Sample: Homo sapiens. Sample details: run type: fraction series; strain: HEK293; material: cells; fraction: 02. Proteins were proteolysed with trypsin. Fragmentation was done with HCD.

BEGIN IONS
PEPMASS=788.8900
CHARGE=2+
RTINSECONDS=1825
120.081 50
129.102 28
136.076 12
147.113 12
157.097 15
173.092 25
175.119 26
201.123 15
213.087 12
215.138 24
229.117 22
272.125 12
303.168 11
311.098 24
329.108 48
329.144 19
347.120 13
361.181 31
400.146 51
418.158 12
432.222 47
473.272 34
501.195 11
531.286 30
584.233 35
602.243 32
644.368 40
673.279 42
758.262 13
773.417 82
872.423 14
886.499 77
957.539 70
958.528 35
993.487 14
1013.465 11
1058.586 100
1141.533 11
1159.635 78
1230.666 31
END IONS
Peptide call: (+43.01)-DTSATTALELVAGER
Match probability: 99%
Chemical formula: C64H109N19O27; Calculated mass: 1575.7740 Da; Error: -5.4 ppm; Bonds covered: 11 of 14; Organism: Homo sapiens; Measured neutral mass: 1575.765 Da
Labelled peaks: 175.119 -> y1 | 361.181 -> y3 | 432.222 -> y4 | 531.286 -> y5 | 644.368 -> y6 | 773.417 -> y7 | 886.499 -> y8 | 957.539 -> y9 | 1058.586 -> y10 | 1159.635 -> y11 | 1230.666 -> y12 | 347.120 -> b3 | 418.158 -> b4 | 329.108 -> b3-H2O | 400.146 -> b4-H2O | 501.195 -> b5-H2O | 602.243 -> b6-H2O | 673.279 -> b7-H2O | 173.092 -> int(AT)